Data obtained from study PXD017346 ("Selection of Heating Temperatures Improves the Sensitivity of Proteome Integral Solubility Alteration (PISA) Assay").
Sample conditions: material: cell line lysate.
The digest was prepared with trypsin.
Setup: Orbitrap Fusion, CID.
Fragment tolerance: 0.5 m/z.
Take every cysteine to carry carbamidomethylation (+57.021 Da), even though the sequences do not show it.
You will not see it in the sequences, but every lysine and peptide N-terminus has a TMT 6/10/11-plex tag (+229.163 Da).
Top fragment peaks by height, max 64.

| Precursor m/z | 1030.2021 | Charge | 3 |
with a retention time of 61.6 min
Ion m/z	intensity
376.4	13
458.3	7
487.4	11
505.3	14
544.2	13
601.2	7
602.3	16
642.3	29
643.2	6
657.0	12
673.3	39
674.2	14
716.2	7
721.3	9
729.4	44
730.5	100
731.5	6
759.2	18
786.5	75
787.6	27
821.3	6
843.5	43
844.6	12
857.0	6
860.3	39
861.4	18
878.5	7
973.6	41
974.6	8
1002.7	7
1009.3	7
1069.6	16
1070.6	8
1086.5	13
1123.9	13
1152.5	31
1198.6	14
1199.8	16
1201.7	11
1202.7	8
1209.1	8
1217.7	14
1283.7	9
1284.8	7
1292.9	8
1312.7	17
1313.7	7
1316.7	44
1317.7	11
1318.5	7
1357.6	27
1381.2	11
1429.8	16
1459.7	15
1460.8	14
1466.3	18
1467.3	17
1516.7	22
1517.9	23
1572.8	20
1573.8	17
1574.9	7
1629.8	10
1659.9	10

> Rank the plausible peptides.
VESGALGPEENFLSLDDILMSHEK
Estimated probability: 99%
Also possible: none

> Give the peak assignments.
376.4 → y1
458.3 → b2
487.4 → y6²⁺ or y2-H2O
505.3 → y2
544.2 → y12³⁺ or y7²⁺
601.2 → y8²⁺
602.3 → b4
642.3 → y3
643.2 → y3 isotope
657.0 → b11²⁺
673.3 → b5
674.2 → b5 isotope
721.3 → b12-H2O²⁺
729.4 → y4
730.5 → b12²⁺
786.5 → b6
787.6 → b6 isotope
821.3 → b14-H2O²⁺
843.5 → b7
844.6 → b7 isotope
860.3 → y5
861.4 → y5 isotope
973.6 → y6
974.6 → y6 isotope
1069.6 → b9
1070.6 → b9 isotope
1086.5 → y7
1123.9 → y17²⁺
1152.5 → y18²⁺
1198.6 → b10
1201.7 → y8
1202.7 → y8 isotope
1209.1 → y19²⁺
1283.7 → b22-H2O²⁺
1292.9 → b22²⁺
1312.7 → b11
1313.7 → b11 isotope
1316.7 → y9
1317.7 → y9 isotope
1357.6 → b23²⁺
1381.2 → y23²⁺
1429.8 → y10
1459.7 → b12
1460.8 → b12 isotope
1516.7 → y11
1517.9 → y11 isotope
1572.8 → b13
1573.8 → b13 isotope
1629.8 → y12
1659.9 → b14

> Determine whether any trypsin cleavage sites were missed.
No missed cleavages.

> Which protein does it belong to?
DNA replication complex GINS protein PSF3 (GINS3, Q9BRX5), residues 8 to 31.

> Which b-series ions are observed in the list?
b2, b4, b5, b6, b7, b9, b10, b11, b12, b13, b14, b22 and b23.